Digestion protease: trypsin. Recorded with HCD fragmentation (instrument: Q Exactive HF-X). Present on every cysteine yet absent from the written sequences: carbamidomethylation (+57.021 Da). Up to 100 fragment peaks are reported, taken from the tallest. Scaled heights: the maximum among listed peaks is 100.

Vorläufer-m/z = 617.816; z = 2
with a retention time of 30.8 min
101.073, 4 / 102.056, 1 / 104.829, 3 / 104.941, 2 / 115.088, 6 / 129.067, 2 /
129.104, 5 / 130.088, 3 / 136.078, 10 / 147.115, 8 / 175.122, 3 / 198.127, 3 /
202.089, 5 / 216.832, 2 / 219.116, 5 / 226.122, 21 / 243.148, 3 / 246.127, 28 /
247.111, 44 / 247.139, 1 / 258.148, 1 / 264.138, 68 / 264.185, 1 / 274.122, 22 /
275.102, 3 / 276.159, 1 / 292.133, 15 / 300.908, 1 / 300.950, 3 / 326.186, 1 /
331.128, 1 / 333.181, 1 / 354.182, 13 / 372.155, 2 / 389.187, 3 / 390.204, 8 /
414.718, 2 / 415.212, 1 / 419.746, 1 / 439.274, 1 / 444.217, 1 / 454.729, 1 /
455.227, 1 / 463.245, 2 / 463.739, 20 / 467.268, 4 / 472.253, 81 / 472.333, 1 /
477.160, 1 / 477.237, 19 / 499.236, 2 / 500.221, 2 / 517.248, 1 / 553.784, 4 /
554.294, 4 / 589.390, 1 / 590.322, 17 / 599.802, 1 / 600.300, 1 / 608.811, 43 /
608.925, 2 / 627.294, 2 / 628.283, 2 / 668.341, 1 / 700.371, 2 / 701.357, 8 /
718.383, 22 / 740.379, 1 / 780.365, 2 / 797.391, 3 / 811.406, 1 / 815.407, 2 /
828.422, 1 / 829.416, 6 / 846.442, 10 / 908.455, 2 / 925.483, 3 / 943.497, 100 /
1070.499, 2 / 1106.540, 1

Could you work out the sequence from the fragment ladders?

The uncharged mass of the precursor at m/z 617.816 (2+) is 1233.617 Da.

Start at 19.018 (water plus a proton) and follow the y series from the C-terminus:
y1 147.115: +128.097 = K
y2 276.159: +129.044 = E
y3 333.181: +57.022 = G
y4 390.204: +57.023 = G
y5 477.237: +87.033 = S
y6 590.322: +113.085 = L/I
y7 718.383: +128.061 = Q
y8 846.442: +128.059 = Q
y9 943.497: +97.055 = P
Interval from the last y ion to the full peptide (MH+): 291.13 = perhaps Q + Y (order unknown)

b ions in order from the N-terminus, measured from a proton (1.007):
b2 292.133: +291.126 = perhaps Q + Y (order unknown)
b3 389.187: +97.054 = P
b4 517.248: +128.061 = Q

Putting the steps together: (291.126 Da)PQQLSGGEK. This is not a full sequence. Each L may be isoleucine.

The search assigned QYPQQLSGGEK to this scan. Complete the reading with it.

291.126 = QY (calculated 291.122)
The whole peptide comes to 1233.599 Da, against 1233.617 measured.

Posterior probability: 0.99
Marked peaks: {"a1": 101.073, "imm E": 102.056, "y1-H2O": 129.104, "y1-NH3": 130.088, "imm Y": 136.078, "y1": 147.115, "internal-PQ-CO": 198.127, "internal-PQ": 226.122, "y2-H2O": 258.148, "a2": 264.138, "b2-H2O": 274.122, "y2": 276.159, "b2": 292.133, "internal-SGGE": 331.128, "y3": 333.181, "internal-PQQ": 354.182, "b3": 389.187, "y4": 390.204, "y8-H2O^2+": 414.718, "y8-NH3^2+": 415.212, "y9-H2O^2+": 463.245, "y9-NH3^2+": 463.739, "internal-PQQL": 467.268, "y9^2+": 472.253, "y5": 477.237, "b4-H2O": 499.236, "b4-NH3": 500.221, "b4": 517.248, "y10^2+": 553.784, "y6": 590.322, "precursor-H2O^2+": 608.811, "b5-H2O": 627.294, "b5-NH3": 628.283, "y7-H2O": 700.371, "y7-NH3": 701.357, "y7": 718.383, "b6-H2O": 740.379, "y8-NH3": 829.416, "y8": 846.442, "y9-H2O": 925.483, "y9": 943.497, "b10-H2O": 1070.499}